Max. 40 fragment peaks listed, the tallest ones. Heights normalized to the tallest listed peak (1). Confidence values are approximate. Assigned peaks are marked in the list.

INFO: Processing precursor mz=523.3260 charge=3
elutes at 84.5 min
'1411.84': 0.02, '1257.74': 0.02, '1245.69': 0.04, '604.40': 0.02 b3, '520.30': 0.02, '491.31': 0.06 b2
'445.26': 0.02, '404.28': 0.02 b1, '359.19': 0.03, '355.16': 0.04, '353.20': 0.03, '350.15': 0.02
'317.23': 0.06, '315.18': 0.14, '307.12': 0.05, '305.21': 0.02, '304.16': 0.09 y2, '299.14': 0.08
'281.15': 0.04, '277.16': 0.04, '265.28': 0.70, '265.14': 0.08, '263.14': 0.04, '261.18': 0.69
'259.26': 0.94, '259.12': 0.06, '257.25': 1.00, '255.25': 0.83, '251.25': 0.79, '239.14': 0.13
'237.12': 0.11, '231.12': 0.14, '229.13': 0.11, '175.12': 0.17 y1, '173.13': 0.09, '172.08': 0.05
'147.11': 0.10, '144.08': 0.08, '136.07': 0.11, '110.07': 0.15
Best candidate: (tmtpro)-VSLLK(tmtpro)DER, probability 0.90
Modifications: a TMTpro tag on the N-terminus and a TMTpro tag on K5
Chemical formula: C57[13C]14H124N14[15N]4O20
Bonds covered: 5 of 7
Precursor neutral mass: 1566.956 Da

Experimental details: This sample is of Cricetulus griseus origin. Sample details: run type: fraction series; strain: CHO-K1 GS; material: cells; extract: tryptic peptides, high pH reversed-phase fraction; fraction: fraction 3. Cleavage enzyme: trypsin. Data were collected on timsTOF Pro.